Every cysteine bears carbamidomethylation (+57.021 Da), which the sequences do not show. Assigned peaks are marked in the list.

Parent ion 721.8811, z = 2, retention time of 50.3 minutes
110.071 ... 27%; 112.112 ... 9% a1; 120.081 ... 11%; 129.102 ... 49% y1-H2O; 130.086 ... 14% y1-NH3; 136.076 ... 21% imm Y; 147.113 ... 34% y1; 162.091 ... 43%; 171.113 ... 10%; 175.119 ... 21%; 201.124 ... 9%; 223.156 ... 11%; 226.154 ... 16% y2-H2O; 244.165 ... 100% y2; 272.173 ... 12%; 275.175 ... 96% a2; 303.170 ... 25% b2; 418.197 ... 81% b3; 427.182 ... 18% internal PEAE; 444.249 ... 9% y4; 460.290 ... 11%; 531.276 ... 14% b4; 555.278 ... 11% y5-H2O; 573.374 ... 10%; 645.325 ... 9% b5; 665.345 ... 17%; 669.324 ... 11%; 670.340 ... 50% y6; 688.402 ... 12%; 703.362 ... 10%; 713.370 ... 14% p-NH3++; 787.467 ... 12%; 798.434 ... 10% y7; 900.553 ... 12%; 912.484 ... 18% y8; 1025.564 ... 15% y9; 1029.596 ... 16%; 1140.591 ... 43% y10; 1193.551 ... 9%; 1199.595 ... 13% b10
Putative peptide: [+26.0157]-IYDLNKPEAEPK
ID confidence: moderate
Other possibilities: none
Observed mass: 1441.748 Da

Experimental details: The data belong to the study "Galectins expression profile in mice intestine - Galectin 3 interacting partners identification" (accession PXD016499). The material is from Mus musculus. Sample details: strain: C57BL/6; material: jejunum enterocytes. Digestion of the proteins employed trypsin. Fragmentation by HCD.